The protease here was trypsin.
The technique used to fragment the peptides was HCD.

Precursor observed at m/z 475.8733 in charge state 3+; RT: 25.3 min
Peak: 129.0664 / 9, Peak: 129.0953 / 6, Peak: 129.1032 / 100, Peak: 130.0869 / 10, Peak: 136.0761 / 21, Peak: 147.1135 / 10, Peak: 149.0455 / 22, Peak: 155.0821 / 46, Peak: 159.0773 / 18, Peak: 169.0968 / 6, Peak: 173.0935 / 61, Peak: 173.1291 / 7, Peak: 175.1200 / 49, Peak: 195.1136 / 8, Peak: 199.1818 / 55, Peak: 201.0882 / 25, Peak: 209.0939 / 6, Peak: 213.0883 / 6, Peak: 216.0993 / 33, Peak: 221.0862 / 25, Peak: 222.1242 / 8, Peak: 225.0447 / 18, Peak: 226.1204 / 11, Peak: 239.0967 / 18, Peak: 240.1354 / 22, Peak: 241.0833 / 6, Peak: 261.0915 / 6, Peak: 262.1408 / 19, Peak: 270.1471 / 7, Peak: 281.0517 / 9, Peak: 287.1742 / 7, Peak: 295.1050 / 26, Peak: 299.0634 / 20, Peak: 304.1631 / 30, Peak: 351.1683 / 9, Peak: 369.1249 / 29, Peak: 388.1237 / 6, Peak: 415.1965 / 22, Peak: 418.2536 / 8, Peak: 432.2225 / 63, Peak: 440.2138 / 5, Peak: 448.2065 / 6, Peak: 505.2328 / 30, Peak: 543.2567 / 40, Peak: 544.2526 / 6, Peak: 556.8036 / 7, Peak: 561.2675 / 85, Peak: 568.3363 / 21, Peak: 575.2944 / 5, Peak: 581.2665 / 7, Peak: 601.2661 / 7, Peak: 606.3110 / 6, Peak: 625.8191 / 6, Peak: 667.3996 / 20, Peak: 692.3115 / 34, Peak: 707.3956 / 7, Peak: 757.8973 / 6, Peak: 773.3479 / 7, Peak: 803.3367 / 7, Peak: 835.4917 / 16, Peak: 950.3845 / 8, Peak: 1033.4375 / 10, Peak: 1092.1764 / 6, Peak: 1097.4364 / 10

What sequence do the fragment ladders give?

With m/z 475.8733 and charge 3+, the precursor has a neutral mass of 1424.598 Da.

The y ions, taken from the C-terminus, build up from water plus a proton (19.018):
y1 175.1200: +156.1022 = R
y2 304.1631: +129.0431 = E
y3 432.2225: +128.0594 = Q
y4 561.2675: +129.0450 = E
y5 692.3115: +131.0440 = M
y7 950.3845: +258.0730 = a mass that would fit E + E
y8 1097.4364: +147.0519 = M(+15.99)
Subtracting the last y ion from MH+: 328.17 = a stretch that the mass alone does not identify

So far the sequence reads [gap 328.17]M(ox)[gap 258.0730]MEQER, with masses in place of the unread parts.

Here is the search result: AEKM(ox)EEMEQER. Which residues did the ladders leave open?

The gap of 328.17 is AEK, calculated 328.175.
The gap of 258.0730 is EE, calculated 258.085.
The whole peptide comes to 1424.591 Da, against 1424.598 measured.

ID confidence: 0.98
Assigned peaks: 173.0935 [a2], 175.1200 [y1], 201.0882 [b2], 304.1631 [y2], 415.1965 [y3-NH3], 432.2225 [y3], 543.2567 [y4-H2O], 561.2675 [y4], 692.3115 [y5], 803.3367 [y6-H2O], 950.3845 [y7], 1033.4375 [y8-CH4SO], 1097.4364 [y8]